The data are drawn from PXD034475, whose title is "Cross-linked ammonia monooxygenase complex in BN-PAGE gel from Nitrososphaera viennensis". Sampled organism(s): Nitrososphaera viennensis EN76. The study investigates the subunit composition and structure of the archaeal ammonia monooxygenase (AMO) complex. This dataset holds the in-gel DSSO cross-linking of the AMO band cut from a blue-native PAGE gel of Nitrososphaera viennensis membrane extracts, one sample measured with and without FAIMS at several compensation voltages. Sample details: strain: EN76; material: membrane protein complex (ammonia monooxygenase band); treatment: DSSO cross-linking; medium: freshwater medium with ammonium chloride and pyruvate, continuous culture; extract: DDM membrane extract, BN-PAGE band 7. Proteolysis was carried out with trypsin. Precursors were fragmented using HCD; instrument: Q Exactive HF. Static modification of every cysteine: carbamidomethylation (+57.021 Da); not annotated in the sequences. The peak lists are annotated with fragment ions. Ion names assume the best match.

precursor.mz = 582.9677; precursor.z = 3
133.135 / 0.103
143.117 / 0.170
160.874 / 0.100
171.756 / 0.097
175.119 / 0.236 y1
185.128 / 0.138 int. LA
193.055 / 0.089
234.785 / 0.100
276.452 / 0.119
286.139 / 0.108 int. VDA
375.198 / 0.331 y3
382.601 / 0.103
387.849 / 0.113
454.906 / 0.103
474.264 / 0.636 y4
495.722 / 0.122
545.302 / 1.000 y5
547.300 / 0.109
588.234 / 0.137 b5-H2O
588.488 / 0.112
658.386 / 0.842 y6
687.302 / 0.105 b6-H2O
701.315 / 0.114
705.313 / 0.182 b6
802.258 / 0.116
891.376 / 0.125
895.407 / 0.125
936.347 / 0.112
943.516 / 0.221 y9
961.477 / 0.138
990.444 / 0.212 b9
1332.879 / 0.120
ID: ELSEM(+15.99)VVDAVLAVAER [very high]
Mods: oxidation on M5
Monoisotopic mass: 1745.8870 Da
Error: -3.2 ppm
Intensity explained: 64%
Bond coverage: 8 of 15
Order not shown by the fragments: E1-V6, D8-A9, A14-E15